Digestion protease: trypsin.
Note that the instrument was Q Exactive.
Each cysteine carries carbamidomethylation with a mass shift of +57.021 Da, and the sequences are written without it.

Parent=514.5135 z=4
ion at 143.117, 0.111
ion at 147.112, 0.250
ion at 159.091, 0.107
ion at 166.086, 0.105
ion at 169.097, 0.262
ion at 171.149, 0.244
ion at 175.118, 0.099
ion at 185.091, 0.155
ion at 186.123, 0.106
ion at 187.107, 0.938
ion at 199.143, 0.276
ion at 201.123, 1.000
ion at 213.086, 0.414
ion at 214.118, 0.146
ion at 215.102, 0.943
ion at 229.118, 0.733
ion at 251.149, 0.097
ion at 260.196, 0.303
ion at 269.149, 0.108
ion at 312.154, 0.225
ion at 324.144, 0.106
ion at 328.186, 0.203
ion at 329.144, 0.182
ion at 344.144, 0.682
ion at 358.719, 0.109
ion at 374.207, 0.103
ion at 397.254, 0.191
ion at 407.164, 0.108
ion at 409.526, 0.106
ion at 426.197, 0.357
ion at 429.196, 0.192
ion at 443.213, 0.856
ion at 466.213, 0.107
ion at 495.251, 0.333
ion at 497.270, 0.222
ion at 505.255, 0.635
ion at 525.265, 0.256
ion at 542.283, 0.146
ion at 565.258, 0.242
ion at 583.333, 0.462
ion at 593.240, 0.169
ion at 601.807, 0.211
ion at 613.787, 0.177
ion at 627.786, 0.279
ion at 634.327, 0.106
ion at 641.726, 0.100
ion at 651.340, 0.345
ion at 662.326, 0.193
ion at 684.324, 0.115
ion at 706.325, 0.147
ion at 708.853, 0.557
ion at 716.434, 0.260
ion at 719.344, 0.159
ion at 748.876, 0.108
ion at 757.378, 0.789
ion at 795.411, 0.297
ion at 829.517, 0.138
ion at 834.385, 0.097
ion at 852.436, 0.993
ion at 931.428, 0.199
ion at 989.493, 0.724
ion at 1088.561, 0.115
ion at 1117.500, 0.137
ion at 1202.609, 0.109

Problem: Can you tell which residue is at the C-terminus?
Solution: K = lysine.

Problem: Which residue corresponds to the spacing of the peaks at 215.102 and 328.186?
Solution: Peak-to-peak difference 113.084; matches leucine or isoleucine (L/I), residue mass 113.084.

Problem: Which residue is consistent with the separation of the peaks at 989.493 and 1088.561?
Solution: A gap of 99.068 fits valine (V), residue mass 99.068.

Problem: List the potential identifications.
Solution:
1. VDIDVPDVNVHGPDWHLK | confident

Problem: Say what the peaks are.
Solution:
147.112,y1
159.091,immonium W
185.091,internal-PD-CO
186.123,internal-VN-CO
187.107,a2
201.123,internal-DI-CO
213.086,internal-PD
214.118,internal-VN
215.102,b2
229.118,internal-DI
251.149,internal-HL
260.196,y2
312.154,internal-DVP
324.144,internal-WH
328.186,b3
329.144,internal-DVN
344.144,internal-DID
397.254,y3
407.164,internal-HGPD
426.197,internal-PDVN
443.213,b4
495.251,y8^2
505.255,y13^3
525.265,internal-PDVNV
542.283,b5
583.333,y4
601.807,y10^2
651.340,y11^2
662.326,internal-PDVNVH
708.853,y12^2
757.378,y13^2
795.411,y6
852.436,y7
989.493,y8
1088.561,y9
1202.609,y10

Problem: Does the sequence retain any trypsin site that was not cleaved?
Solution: No site was missed.

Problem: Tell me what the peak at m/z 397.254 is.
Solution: m/z 397.254 is labelled y3, which refers to the last 3 residues (HLK), charge 1+.

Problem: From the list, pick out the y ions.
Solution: y1, y2, y3, y4, y6, y7, y8, y9, y10, y11, y12 and y13.

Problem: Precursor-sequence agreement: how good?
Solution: The m/z should be 514.5128 in theory, so the error is +1.3 ppm.